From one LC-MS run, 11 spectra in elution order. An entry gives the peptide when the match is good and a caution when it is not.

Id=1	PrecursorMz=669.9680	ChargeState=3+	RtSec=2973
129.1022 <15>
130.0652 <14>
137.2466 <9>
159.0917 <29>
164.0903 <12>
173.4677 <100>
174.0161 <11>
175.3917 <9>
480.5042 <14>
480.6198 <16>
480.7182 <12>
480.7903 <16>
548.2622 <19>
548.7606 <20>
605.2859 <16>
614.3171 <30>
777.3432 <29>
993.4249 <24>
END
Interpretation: KTEPSAWSQDTGDANTN(deam)GK
Probability: 40%
Other candidates: KTEPSAWSQDTGDAN(deam)TNGK [15%]; something else [45%]
These differ only in where the modification sits.
Peak assignments, assuming the first: 614.32 [b6]; 159.09 [immonium W]; 777.34 [y8]; 993.42 [y10]; 605.29 [y6]; 129.10 [y1-H2O]

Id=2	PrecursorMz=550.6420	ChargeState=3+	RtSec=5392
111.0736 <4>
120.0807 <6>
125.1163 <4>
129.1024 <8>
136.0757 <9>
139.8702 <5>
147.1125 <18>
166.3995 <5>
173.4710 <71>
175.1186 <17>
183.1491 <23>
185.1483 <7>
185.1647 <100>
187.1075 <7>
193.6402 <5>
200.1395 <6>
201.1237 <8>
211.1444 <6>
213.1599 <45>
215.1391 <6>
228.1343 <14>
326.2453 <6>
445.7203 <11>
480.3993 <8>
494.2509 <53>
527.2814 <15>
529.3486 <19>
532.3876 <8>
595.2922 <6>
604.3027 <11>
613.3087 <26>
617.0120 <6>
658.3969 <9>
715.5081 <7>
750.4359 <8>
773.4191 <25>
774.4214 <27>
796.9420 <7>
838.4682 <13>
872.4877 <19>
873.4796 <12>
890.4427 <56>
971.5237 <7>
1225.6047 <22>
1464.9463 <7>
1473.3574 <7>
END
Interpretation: LVLVGDGGTGK(cm)TTFVK
Probability: 35%
Other candidates: something else [65%]
Peak assignments: 185.16 [a2]; 213.16 [b2]; 613.31 [y12²⁺]; 1225.60 [y12]; 147.11 [y1]; 527.28 [y10²⁺]; 838.47 [y7]; 604.30 [y12-H2O²⁺]; 129.10 [y1-H2O]; 120.08 [immonium F]; 326.25 [b3]

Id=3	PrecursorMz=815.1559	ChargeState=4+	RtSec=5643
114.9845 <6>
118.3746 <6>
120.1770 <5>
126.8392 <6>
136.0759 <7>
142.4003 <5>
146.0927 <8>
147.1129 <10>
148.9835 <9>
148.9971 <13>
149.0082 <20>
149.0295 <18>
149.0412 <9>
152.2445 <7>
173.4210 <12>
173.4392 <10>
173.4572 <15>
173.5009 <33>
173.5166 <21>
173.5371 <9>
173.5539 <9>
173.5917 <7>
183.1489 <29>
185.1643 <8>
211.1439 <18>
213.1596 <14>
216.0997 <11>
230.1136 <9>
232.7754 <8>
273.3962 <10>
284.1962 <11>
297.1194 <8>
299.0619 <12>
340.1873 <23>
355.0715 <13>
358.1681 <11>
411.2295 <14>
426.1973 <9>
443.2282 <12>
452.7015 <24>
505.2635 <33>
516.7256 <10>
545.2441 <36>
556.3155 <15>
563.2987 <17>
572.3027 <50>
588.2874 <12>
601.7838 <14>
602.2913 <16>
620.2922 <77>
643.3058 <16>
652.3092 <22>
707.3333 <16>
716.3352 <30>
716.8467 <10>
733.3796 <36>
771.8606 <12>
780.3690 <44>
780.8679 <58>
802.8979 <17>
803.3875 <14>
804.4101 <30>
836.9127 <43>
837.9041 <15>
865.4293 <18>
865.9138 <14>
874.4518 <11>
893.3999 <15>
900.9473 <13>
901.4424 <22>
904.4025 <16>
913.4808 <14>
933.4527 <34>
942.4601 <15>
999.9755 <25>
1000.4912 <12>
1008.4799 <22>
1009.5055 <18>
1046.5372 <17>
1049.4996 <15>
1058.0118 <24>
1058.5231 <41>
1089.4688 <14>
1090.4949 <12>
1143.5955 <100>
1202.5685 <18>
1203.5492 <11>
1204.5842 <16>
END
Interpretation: HTHVQDGEAGGITQQIGATNVPLEAIN(deam)EQTK
Probability: 98%
Precursor mass error: -0.5 ppm | Stretches of unproven order: H1-E8, A9-G10, T19-N20, E28-T30
Peak assignments: 1143.60 [y10]; 620.29 [y5]; 780.87 [b15²⁺ M+1]; 572.30 [y10²⁺]; 780.37 [b15²⁺]; 836.91 [b16²⁺]; 733.38 [y6]; 545.24 [b11²⁺]; 933.45 [y8]; 505.26 [y4]; 716.34 [b14²⁺]; 804.41 [y7]; 183.15 [int(PL-CO)]; 999.98 [b20-NH3²⁺]; 1058.01 [b21²⁺]; 452.70 [b8²⁺]; 340.19 [int(PLE)]; 901.44 [b18²⁺ M+1]; 1008.48 [b20²⁺]; 652.31 [b13²⁺]; 865.43 [b17²⁺]; 211.14 [int(PL)]; 1202.57 [b12]; 563.30 [y10-H2O²⁺]; 1046.54 [y9]; 707.33 [b14-H2O²⁺]; 643.31 [b13-H2O²⁺]; 602.29 [y5-H2O]; 904.40 [b8]; 1049.50 [b21-NH3²⁺]; 942.46 [b19-H2O²⁺]; 1089.47 [b11]; 411.23 [int(PLEA)]; 601.78 [b12²⁺]; 900.95 [b18²⁺]; 771.86 [b15-NH3²⁺]; 216.10 [int(TN)]; 358.17 [b3-H2O]; 516.73 [b10²⁺]; 147.11 [y1]; 230.11 [int(TQ)]

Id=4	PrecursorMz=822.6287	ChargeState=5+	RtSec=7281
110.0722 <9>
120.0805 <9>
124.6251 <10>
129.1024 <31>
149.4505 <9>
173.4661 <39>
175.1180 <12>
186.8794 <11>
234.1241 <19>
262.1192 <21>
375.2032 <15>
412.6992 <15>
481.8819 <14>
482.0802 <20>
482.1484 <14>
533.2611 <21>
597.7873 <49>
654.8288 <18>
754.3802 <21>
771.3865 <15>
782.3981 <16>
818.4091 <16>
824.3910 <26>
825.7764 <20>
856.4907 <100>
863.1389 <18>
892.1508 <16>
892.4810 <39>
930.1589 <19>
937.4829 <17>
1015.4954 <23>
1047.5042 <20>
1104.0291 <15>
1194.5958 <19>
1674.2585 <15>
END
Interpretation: none found

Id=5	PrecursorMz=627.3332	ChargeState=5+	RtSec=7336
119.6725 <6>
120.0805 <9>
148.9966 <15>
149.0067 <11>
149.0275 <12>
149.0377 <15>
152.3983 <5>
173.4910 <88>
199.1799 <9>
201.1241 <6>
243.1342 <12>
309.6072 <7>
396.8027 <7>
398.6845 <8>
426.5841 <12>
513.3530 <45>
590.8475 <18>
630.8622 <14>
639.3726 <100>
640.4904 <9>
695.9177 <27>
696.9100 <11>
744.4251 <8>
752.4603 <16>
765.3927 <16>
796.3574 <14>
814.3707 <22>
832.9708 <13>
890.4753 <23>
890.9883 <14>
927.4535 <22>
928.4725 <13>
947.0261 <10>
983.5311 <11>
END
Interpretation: KD(-h2o)GNASGTTLLEALDC(cm)ILPPTRPTDKPLR
Probability: 15%
Other candidates: KDGNASGTT(-h2o)LLEALDC(cm)ILPPTRPTDKPLR [5%]; KDGNASGT(-h2o)TLLEALDC(cm)ILPPTRPTDKPLR [5%]; KDGNAS(-h2o)GTTLLEALDC(cm)ILPPTRPTDKPLR [5%]; something else [70%]
These differ only in where the modification sits.
Peak assignments, assuming the first: 639.37 [y11²⁺]; 513.35 [y4]; 695.92 [y12²⁺]; 890.48 [y15²⁺]; 814.37 [b9]; 927.45 [b10]; 590.85 [y10²⁺]; 752.46 [y13²⁺]; 796.36 [b9-H2O]; 630.86 [y11-NH3²⁺]; 832.97 [y14²⁺]; 928.47 [b18²⁺]; 426.58 [y11³⁺]; 243.13 [int(LE)]; 947.03 [y16²⁺]; 398.68 [b9-H2O²⁺]

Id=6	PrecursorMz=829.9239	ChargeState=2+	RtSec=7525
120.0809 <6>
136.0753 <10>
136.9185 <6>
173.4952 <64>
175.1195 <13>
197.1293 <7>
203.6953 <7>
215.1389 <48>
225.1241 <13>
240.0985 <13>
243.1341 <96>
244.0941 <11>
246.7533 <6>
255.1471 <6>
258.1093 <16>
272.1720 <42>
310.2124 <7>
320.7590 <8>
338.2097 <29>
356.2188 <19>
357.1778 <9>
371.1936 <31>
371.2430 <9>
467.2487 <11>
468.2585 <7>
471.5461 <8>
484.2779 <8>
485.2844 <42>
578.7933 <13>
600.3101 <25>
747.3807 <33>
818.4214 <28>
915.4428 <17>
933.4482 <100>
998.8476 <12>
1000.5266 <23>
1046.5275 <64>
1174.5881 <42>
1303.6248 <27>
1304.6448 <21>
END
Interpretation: ELLEQIS(fo)AFDNVPR
Probability: 90%
Precursor mass error: +1.3 ppm | Stretches of unproven order: E1-L2
Peak assignments: 933.45 [y8]; 243.13 [b2]; 1046.53 [y9]; 215.14 [a2]; 485.28 [y4]; 1174.59 [y10]; 272.17 [y2]; 747.38 [y6]; 371.19 [int(LEQ)]; 338.21 [b3-H2O]; 818.42 [y7]; 1303.62 [y11]; 600.31 [y5]; 356.22 [b3]; 915.44 [y8-H2O]; 258.11 [int(EQ)]; 240.10 [int(EQ-H2O)]; 225.12 [b2-H2O]; 578.79 [y10-H2O²⁺]; 175.12 [y1]; 467.25 [b4-H2O]; 357.18 [int(QIS(fo))]; 371.24 [y3]; 484.28 [int(LLEQ)]; 468.26 [y4-NH3]; 197.13 [int(VP)]; 120.08 [immonium F]; 255.15 [y2-NH3]

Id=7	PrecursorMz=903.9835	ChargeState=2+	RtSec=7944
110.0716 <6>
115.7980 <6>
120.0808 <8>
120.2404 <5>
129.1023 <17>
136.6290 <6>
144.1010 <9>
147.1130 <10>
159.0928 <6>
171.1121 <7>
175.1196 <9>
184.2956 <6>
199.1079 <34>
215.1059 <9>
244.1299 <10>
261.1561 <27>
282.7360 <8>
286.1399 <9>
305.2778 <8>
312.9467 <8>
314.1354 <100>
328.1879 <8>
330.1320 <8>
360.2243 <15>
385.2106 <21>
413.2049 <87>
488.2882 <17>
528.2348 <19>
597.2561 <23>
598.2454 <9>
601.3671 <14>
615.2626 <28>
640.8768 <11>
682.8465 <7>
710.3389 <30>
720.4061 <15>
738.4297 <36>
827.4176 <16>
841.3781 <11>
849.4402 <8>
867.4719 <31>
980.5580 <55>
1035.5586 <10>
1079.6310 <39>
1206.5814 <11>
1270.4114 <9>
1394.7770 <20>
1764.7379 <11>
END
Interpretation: (fo)-GLDVDSLVIEHIQVNK
Probability: 90%
Precursor mass error: +0.1 ppm | Stretches of unproven order: G1-L2
Peak assignments: 314.14 [b3]; 413.20 [b4]; 980.56 [y8]; 1079.63 [y9]; 738.43 [y6]; 199.11 [b2]; 867.47 [y7]; 710.34 [b7-H2O]; 615.26 [b6]; 261.16 [y2]; 597.26 [b6-H2O]; 385.21 [a4]; 1394.78 [y12]; 528.23 [b5]; 129.10 [y1-H2O]; 488.29 [y4]; 827.42 [b8]; 360.22 [y3]; 601.37 [y5]; 147.11 [y1]; 244.13 [y2-NH3]; 286.14 [a3]; 328.19 [int(LDV)]; 330.13 [int(DVD)]; 171.11 [a2]; 110.07 [immonium H]

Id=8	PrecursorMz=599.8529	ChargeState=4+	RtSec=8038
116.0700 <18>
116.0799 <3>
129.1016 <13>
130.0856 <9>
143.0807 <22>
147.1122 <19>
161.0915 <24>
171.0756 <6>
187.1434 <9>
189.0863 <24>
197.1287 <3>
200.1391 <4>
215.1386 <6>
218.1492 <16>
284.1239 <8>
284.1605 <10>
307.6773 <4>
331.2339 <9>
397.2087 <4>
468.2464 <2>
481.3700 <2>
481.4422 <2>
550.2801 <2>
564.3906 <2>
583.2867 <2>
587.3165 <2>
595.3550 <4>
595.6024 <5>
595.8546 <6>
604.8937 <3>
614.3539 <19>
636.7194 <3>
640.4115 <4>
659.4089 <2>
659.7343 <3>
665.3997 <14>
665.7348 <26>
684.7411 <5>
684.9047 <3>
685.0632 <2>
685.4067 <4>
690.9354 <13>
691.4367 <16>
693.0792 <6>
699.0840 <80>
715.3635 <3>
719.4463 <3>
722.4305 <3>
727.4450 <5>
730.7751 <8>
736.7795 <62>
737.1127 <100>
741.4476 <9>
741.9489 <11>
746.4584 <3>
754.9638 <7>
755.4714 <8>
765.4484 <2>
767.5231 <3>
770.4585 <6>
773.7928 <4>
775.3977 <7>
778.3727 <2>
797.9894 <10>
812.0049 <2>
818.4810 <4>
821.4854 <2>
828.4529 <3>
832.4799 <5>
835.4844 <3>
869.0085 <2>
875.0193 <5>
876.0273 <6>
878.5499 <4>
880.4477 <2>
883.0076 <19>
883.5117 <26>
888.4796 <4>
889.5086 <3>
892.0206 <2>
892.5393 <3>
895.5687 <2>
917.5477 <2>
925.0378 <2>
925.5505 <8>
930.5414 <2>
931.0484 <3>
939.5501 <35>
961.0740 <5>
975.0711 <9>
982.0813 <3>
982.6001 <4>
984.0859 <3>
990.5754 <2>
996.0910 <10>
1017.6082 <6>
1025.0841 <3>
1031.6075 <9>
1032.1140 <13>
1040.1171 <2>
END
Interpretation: STITSREIQTAVRLLLPGELAK
Probability: 90%
Precursor mass error: +1.1 ppm | Stretches of unproven order: S5-R6, V12-L15, P17-E19
Peak assignments: 737.11 [y20³⁺ M+1]; 699.08 [y19³⁺]; 736.78 [y20³⁺]; 665.73 [y18³⁺ M+1]; 883.51 [b16-NH3²⁺]; 189.09 [b2]; 161.09 [a2]; 147.11 [y1]; 614.35 [y6]; 883.01 [b16-H2O²⁺]; 691.44 [y13²⁺ M+1]; 218.15 [y2]; 665.40 [y18³⁺]; 129.10 [y1-H2O]; 690.94 [y13²⁺]; 284.16 [b3-H2O]; 187.14 [int(TI-CO)]; 130.09 [y1-NH3]; 331.23 [y3]; 284.12 [int(PGE)]; 755.47 [y14²⁺ M+1]; 775.40 [b7]; 754.96 [y14²⁺]; 876.03 [y16²⁺]; 770.46 [y21³⁺]; 595.85 [p-NH3⁴⁺ M+1]; 215.14 [int(TI)]; 171.08 [b2-H2O]; 595.60 [p-NH3⁴⁺]; 727.45 [y7]; 888.48 [b8]; 397.21 [int(LPGE)]; 307.68 [y6²⁺]; 595.36 [p-H2O⁴⁺]; 200.14 [y2-H2O]; 640.41 [y12²⁺]; 835.48 [b15²⁺]; 604.89 [y11²⁺]; 197.13 [int(TI-H2O)]; 746.46 [y14-NH3²⁺]; 1025.08 [b19-NH3²⁺]; 892.02 [b16²⁺]; 468.25 [int(PGELA)]

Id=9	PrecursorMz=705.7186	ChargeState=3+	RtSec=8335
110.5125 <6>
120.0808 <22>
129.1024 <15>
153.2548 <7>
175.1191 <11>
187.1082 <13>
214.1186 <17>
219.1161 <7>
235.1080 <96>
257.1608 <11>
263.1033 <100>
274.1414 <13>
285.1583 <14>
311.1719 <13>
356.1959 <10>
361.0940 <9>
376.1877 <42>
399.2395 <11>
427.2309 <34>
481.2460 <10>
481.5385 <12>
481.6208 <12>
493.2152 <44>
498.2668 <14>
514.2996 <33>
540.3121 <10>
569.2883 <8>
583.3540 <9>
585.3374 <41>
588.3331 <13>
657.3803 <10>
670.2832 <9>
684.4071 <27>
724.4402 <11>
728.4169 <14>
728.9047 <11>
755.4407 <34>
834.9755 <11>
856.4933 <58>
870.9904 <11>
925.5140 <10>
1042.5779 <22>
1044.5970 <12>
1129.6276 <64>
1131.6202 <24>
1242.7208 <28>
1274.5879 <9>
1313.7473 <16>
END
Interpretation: DFLAGGVAAAISK(cm)TAVAPIER
Probability: 75%
Other candidates: something else [25%]
Peak assignments: 263.10 [b2]; 235.11 [a2]; 1129.63 [y10]; 856.49 [y8]; 376.19 [b3]; 585.34 [y5]; 755.44 [y7]; 514.30 [y4]; 1242.72 [y11]; 684.41 [y6]; 120.08 [immonium F]; 214.12 [int(GGV)]; 1313.75 [y12]; 728.42 [y14²⁺]; 285.16 [int(AGGV)]; 274.14 [int(SK(cm))]; 399.24 [y3-H2O]; 834.98 [y17²⁺]; 175.12 [y1]; 657.38 [y12²⁺]

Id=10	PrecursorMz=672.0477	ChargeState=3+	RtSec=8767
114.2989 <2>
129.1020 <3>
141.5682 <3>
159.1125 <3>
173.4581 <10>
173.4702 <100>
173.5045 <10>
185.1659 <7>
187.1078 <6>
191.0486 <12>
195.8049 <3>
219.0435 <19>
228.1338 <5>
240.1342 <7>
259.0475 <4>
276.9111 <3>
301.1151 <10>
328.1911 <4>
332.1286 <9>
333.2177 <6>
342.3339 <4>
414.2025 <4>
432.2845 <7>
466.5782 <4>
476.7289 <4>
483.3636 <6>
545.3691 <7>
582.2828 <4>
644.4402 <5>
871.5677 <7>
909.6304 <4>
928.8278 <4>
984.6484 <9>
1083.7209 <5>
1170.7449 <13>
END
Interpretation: GC(cm)IVDANLSVLNLVIVK(cm)K
Probability: 70%
Other candidates: something else [30%]
Peak assignments: 219.04 [b2]; 1170.74 [y10]; 191.05 [a2]; 301.12 [int(DAN)]; 332.13 [b3]; 984.65 [y8]; 871.57 [y7]; 545.37 [y4]; 432.28 [y3]; 333.22 [y2]; 644.44 [y5]; 1083.72 [y9]; 414.20 [int(DANL)]; 328.19 [int(IVD)]; 129.10 [y1-H2O]

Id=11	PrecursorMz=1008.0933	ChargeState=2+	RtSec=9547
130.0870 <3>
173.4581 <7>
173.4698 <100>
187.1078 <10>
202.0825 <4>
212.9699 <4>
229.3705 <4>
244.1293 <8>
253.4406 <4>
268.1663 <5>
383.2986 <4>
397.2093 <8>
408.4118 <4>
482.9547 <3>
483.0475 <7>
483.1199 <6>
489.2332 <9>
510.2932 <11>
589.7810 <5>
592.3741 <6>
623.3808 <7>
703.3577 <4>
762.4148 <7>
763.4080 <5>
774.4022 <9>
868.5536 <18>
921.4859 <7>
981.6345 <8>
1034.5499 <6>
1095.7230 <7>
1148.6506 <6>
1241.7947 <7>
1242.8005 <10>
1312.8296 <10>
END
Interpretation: TGSGK(cm)TLAFLIPAVELIVK
Probability: 35%
Other candidates: something else [65%]
Peak assignments: 868.55 [y8]; 510.29 [int(PAVEL)]; 1242.80 [y11 M+1]; 1312.83 [y12]; 774.40 [b8]; 489.23 [b5]; 981.63 [y9]; 397.21 [int(PAVE)]; 1241.79 [y11]; 623.38 [int(PAVELI)]; 921.49 [b9]; 1034.55 [b10]; 763.41 [b15-H2O²⁺]; 268.17 [int(PAV)]; 703.36 [b7]; 202.08 [int(GSG)]; 130.09 [y1-NH3]

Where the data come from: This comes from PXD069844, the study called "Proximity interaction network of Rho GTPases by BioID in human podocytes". The biological material was derived from Homo sapiens. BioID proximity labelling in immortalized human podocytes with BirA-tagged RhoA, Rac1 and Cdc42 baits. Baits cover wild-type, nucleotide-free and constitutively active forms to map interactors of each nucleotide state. The sample: material: immortalized podocytes, streptavidin pulldown. The digesting enzyme was trypsin. Instrument | Orbitrap Fusion.